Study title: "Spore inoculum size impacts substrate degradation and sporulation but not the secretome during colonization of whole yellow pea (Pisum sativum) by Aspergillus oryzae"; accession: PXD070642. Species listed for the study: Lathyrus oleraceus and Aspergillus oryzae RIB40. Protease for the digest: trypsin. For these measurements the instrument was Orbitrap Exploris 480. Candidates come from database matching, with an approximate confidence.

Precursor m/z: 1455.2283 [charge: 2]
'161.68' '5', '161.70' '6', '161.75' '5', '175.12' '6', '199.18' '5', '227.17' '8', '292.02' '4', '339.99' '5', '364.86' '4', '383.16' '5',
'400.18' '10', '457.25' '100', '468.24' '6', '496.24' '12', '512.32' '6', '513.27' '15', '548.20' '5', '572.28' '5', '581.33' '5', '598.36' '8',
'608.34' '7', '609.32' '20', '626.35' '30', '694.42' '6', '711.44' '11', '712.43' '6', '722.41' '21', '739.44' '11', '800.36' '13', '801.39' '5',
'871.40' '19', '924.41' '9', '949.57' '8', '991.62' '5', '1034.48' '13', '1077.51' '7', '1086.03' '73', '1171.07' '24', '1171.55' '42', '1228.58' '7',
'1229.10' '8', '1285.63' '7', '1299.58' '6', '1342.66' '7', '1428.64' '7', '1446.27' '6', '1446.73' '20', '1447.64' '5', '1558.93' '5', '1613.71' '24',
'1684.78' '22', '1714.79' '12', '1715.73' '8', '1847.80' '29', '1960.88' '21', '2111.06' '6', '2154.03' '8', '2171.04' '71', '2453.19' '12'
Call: IILNDGIPIIYAGQEQHYAGGNDPANR (99%)
Modifications: none
Calculated mass: 2908.4468 Da
Explained intensity: 72%
Cleavages seen: 17 of 26
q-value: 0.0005
Neutral mass: 2908.442 Da
Assigned peaks:
mz,ion
175.12,y1
457.25,y4
572.28,y5
800.36,y8
871.40,y9
1034.48,y10
1299.58,y12
1428.64,y13
1613.71,y15
1847.80,y17
924.41,y17²⁺
1960.88,y18
2171.04,y20
1086.03,y20²⁺
1171.07,y22²⁺
1228.58,y23²⁺
1285.63,y24²⁺
227.17,b2
626.35,b6
739.44,b7
949.57,b9
2453.19,b23
2154.03,y20-NH3
1077.51,y20-NH3²⁺
608.34,b6-H2O
609.32,b6-NH3
722.41,b7-NH3
199.18,a2
711.44,a7
1446.73,prec-NH3²⁺
400.18,int(LNDG)